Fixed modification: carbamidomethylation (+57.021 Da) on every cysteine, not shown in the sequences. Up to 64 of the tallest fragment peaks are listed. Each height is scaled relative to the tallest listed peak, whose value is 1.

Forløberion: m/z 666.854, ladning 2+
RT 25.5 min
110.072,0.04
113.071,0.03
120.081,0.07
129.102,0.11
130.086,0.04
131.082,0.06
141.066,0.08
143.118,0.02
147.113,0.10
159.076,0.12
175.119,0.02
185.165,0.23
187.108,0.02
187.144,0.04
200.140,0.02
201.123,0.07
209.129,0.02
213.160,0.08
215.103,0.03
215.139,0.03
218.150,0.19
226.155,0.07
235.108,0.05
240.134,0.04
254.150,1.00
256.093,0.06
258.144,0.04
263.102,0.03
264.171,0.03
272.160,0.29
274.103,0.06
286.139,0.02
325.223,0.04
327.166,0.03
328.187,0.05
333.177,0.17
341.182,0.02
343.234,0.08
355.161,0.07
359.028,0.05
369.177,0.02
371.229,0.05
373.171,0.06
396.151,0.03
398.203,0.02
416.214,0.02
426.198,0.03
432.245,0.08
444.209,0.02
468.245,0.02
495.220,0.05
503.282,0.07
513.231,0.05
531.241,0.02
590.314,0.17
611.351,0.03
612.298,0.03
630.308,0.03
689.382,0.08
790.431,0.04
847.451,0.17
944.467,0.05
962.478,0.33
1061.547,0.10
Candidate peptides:
1) GTLVN[+0.9840]GTVSAVDAK (99%)
Share of listed intensity explained: 82%
Backbone bonds with an ion: 12 of 13
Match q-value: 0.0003
Protein: 30S ribosomal protein S1 (rpsA, B6EIY0)
Organism: Aliivibrio salmonicida
Measured neutral mass: 1331.693 Da
Peak identities: y1-H2O+ (129.102), y1-NH3+ (130.086), a2+ (131.082), b2-H2O+ (141.066), y1+ (147.113), b2+ (159.076), int LV-CO (185.165), int VS (187.108), int TL-CO (187.144), y2-H2O+ (200.140), y2-NH3+ (201.123), int LV (213.160), int VN[+0.9840] (215.103), int TL (215.139), y2+ (218.150), int GTV-H2O (240.134), b3-H2O+ (254.150), int N[+0.9840]GT-H2O (256.093), int GTV (258.144), b3+ (272.160), int N[+0.9840]GT (274.103), int AVD (286.139), int LVN[+0.9840] (328.187), y3+ (333.177), a4+ (343.234), b4+ (371.229), int VN[+0.9840]GT (373.171), y4+ (432.245), b5-H2O+ (468.245), y5+ (503.282), y6+ (590.314), y7+ (689.382), y8+ (790.431), y9+ (847.451), y10-H2O+ (944.467), y10+ (962.478), y11+ (1061.547)

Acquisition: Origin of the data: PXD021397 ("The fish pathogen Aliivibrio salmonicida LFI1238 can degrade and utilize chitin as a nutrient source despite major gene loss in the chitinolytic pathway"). Sampled organism(s): Aliivibrio salmonicida LFI1238. The peptides result from digestion with trypsin. MS/MS on Q Exactive, fragmentation by HCD.